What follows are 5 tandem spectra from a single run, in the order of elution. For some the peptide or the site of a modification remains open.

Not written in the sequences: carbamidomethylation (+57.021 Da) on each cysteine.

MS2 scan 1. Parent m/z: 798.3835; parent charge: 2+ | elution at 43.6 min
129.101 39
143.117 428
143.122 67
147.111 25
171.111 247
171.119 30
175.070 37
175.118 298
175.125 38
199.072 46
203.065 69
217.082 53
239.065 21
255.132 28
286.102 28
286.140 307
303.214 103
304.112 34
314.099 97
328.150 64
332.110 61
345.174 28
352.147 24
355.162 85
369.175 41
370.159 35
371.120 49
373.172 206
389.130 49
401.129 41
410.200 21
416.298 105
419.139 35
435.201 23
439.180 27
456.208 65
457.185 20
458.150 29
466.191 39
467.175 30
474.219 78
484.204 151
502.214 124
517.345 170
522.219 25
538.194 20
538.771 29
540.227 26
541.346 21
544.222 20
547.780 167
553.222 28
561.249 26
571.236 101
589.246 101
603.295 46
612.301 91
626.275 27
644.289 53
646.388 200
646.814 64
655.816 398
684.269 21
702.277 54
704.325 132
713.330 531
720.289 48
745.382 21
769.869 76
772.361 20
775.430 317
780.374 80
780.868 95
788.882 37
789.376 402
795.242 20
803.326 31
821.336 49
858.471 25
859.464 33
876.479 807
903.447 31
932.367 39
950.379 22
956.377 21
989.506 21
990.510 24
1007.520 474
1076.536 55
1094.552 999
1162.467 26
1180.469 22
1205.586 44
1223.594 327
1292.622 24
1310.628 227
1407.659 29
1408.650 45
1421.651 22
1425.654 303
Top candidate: GLN(deam)SESMTEETLKR
Confidence: 99%
Formula: C64H110N18O27S; Mass error: +1.0 ppm; Share of listed intensity explained: 86%; Bonds covered: 13 of 13; Protein match: Carbamoyl-phosphate synthase [ammonia], mitochondrial (CPS1, P31327); Order taken from the database: none
What each peak is: y9 (1094.552), y7 (876.479), y12++ (713.330), y8 (1007.520), a2 (143.117), p-H2O++ (789.376), y11++ (655.816), y10 (1223.594), y6 (775.430), b3 (286.140), y12 (1425.654), y1 (175.118), b2 (171.111), y11 (1310.628), b4 (373.172), y5 (646.388), y4 (517.345), y9++ (547.780), b5-H2O (484.204), y12-H2O++ (704.325), b5 (502.214), y3 (416.298), y2 (303.214), b6-H2O (571.236), b6 (589.246), int N(deam)SE-H2O (314.099), y10++ (612.301), b4-H2O (355.162), a5 (474.219), y13++ (769.869), int N(deam)S (203.065), y11-H2O++ (646.814), int N(deam)SE (332.110), y9-H2O (1076.536), b7-H2O (702.277), int SE (217.082), b8 (821.336), b7 (720.289), int SE-H2O (199.072), y10-H2O++ (603.295), y10-H2O (1205.586), b9-H2O (932.367), int N(deam)S-CO (175.070), int N(deam)SES (419.139), int SES (304.112), b8-H2O (803.326), y9-H2O++ (538.771), a4 (345.174), int SES-H2O (286.102), b11-H2O (1162.467), a6 (561.249), y7-H2O (858.471), y8-H2O iso1 (990.510), y11-H2O (1292.622), b9 (950.379), b13 (1421.651), b11 (1180.469), y8-H2O (989.506)

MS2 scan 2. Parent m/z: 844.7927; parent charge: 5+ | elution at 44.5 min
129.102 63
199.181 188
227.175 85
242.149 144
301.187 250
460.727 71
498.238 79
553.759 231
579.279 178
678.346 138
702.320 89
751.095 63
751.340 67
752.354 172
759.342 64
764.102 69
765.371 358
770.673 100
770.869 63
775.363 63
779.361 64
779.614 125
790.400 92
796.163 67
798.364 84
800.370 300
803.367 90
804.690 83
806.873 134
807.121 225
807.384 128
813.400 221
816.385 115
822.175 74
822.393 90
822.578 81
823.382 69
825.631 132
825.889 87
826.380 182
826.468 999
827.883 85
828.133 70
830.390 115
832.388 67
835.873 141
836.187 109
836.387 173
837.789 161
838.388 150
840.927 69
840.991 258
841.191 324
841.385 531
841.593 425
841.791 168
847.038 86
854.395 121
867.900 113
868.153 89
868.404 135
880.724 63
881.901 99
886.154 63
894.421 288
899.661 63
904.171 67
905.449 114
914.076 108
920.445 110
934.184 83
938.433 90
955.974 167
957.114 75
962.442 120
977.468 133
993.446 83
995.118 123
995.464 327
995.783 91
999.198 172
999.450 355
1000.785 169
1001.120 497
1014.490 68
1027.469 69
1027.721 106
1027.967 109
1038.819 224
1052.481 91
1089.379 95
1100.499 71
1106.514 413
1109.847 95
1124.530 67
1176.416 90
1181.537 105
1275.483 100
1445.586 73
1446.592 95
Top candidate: ILEDHGSPAGEIDDEDKDKDETETVKQTQTSEVYDGPK isolated at M+1
Confidence: 90%
Formula: C176H276N46O74; Share of listed intensity explained: 41%; Bonds covered: 17 of 37; Protein match: Pericentriolar material 1 protein (PCM1, Q15154); Order taken from the database: E3-S7, P8-A9, D14-E21, V25-Q29, Y34-D35, G36-K38
What each peak is: p-NH3^5 iso1 (841.385), y26+++ iso1 (1001.120), p-NH3^5 iso2 (841.593), b11 (1106.514), y9 (995.464), p-NH3^5 (841.191), y8 (894.421), p-H2O^5 (840.991), y3 (301.187), b11++ (553.759), a2 (199.181), y5 (579.279), b7 (752.354), y26+++ (1000.785), p-NH3^5 iso3 (841.791), y17++ (955.974), y6 (678.346), b10 (977.468), y7 (807.384), y25+++ (962.442), y16++ (905.449), b9 (920.445), y14++ (790.400), b23+++ (847.038), b2 (227.175), y9++ (498.238), b9++ (460.727), y29+++ (1100.499), y15++ (840.927), b24+++ (880.724), y1-H2O (129.102)

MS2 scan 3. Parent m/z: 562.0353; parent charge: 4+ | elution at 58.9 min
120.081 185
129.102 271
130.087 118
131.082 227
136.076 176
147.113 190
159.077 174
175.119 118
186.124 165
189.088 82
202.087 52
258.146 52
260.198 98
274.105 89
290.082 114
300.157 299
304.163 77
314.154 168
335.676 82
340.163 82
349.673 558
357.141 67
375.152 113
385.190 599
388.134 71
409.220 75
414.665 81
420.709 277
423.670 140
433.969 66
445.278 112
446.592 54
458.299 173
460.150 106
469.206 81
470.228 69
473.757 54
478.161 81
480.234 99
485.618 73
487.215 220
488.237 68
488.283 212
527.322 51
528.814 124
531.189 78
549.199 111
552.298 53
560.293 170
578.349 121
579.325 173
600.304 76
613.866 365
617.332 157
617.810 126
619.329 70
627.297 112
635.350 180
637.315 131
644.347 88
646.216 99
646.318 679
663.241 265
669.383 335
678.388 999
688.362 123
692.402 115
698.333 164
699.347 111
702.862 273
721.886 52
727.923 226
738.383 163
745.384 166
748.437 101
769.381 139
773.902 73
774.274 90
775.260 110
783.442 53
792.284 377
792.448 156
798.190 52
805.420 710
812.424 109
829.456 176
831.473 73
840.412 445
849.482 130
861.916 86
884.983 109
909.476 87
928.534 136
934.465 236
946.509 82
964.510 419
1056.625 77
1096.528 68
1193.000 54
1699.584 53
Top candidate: (ac)-MDSTANEVEAVKVHSFPTLK
Confidence: 99%
Formula: C98H157N25O33S; Mass error: +1.1 ppm; Share of listed intensity explained: 28%; Bonds covered: 13 of 19; Protein match: Protein disulfide-isomerase (P4HB, P07237); Order taken from the database: M1-T4, A5-N6, S15-F16, P17-T18
What each peak is: y12++ (678.388), y11++ (613.866), y12-H2O++ (669.383), int VEA (300.157), y1-H2O (129.102), y13++ (727.923), y1 (147.113), Imm-F (120.081), y7 (829.456), y4 (458.299), y14++ (792.448), y8 (928.534), y9++ (528.814), y10++ (578.349), y1-NH3 (130.087), y6 (692.402), int DSTA (375.152), y16++ (884.983), y7-NH3 (812.424), y2 (260.198), y9 (1056.625), y13+++ (485.618), y14-H2O++ (783.442)
Apparently also in the isolation window: RHEGFAAALGDGKEPEGIFSR (4+), giving y1 (175.119), y3 (409.220), b4 (480.234), y5 (579.325), b5 (627.297), b7 (769.381), y7 (805.420), b8 (840.412), y8 (934.465)

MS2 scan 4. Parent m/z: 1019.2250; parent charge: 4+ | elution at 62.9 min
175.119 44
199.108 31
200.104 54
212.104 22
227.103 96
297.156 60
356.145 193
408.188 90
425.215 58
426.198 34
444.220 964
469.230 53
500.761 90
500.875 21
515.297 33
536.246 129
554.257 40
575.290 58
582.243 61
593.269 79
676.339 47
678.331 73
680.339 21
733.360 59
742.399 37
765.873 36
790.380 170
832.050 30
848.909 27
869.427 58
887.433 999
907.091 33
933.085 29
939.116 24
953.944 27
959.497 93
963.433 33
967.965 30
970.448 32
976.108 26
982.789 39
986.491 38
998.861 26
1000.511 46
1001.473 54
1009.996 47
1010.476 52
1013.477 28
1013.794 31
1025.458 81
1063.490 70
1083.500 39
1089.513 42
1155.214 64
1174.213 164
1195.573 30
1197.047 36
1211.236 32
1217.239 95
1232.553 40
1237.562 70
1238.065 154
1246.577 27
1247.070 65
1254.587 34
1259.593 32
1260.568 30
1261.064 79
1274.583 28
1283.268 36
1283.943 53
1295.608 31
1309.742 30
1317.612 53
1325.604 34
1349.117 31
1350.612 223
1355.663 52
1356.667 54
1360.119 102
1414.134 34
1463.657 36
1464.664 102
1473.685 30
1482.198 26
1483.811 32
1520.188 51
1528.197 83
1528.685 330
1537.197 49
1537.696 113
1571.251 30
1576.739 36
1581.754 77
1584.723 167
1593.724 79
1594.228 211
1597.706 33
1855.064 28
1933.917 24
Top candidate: EPAQQGPTPSRVELDDSDVFHGEPEPEELPGGTGSQQR isolated at M+1
Confidence: 90%
Formula: C171H262N50O66; Share of listed intensity explained: 68%; Bonds covered: 12 of 37; Protein match: Rho guanine nucleotide exchange factor 11 (ARHGEF11, O15085); Order taken from the database: E1-P2, A3-Q4, G6-E23, P24-E25, P26-E28, G34-Q37
What each peak is: y9 (887.433), y9++ (444.220), b28-NH3++ (1528.685), b25-H2O++ (1350.612), b29++ iso1 (1594.228), int EPE (356.145), y8 (790.380), b29-H2O++ (1584.723), b23-NH3++ (1238.065), b5-H2O (536.246), b28++ iso1 (1537.696), b2 (227.103), b4-H2O (408.188), y10++ (500.761), b28-H2O++ (1528.197), b29++ (1593.724), b6-H2O (593.269), y15 (1581.754), y13++ (678.331), b23-H2O++ (1237.562), b23++ iso1 (1247.070), int PEPEE (582.243), int PAQ (297.156), y7 (733.360), int PAQQ (425.215), y9-H2O (869.427), y5 (575.290), int AQ (200.104), y13 iso1 (1356.667), int PEEL (469.230), y13 (1355.663), b28++ (1537.197), y6 (676.339), y10 (1000.511), y1 (175.119), b5 (554.257), b27-H2O++ (1463.657), b4 (426.198), a2 (199.108), b23++ (1246.577), int PGG (212.104), b13-H2O++ (680.339)

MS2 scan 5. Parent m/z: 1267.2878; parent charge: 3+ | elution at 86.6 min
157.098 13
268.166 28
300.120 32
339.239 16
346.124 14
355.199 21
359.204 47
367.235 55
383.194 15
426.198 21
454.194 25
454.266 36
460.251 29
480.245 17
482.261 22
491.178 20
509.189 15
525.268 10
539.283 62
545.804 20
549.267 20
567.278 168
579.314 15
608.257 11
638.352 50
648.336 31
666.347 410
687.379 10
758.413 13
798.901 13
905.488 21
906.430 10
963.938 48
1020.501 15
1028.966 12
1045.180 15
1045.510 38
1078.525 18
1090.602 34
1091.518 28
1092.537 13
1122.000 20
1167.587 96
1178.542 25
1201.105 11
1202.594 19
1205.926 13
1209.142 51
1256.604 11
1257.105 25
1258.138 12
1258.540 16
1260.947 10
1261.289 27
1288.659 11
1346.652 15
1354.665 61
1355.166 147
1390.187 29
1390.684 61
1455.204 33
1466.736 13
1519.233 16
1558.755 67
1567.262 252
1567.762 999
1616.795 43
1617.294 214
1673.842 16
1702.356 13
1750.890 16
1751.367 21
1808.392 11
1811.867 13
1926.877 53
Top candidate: SPDPGIVPQEAPVGNSLSELSEENFDGKFANLTPSR isolated at M+1
Confidence: 50%
Other candidates: SPDPGIVPQEAPVGN(deam)SLSELSEENFDGKFANLTPSR - 30%; SPDPGIVPQ(deam)EAPVGNSLSELSEENFDGKFANLTPSR - 5%
Protein match: Protein transport protein Sec16A (SEC16A, O15027)
What each peak is (first sequence): y29++ iso1 (1567.762), b7 (666.347), y29++ (1567.262), y30++ iso1 (1617.294), b6 (567.278), y25++ iso1 (1355.166), y29-NH3++ (1558.755), a6 (539.283), y25++ (1354.665), y26++ iso1 (1390.684), int PGIV (367.235), a7 (638.352), y3 (359.204), y30++ (1616.795), y10 (1090.602), b3 (300.120), b7-H2O (648.336), y4 (460.251), y26++ (1390.187), int PGI (268.166), p-NH3+++ (1261.289), b5 (454.194), y23++ iso1 (1257.105), y8 (905.488), a5 (426.198), y10++ (545.804), b6-H2O (549.267), int PDPGI (480.245), b10 (1020.501), int DPGI (383.194), int PDPGIV (579.314), int SEE (346.124), a2 (157.098), y7 (758.413), y13 (1466.736), y16 (1811.867), y23++ (1256.604), y16++ (906.430), y6 (687.379), p-H2O+++ (1260.947)

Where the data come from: The sample material stems from Homo sapiens. Proteins were digested with trypsin. Fragmentation mode: HCD.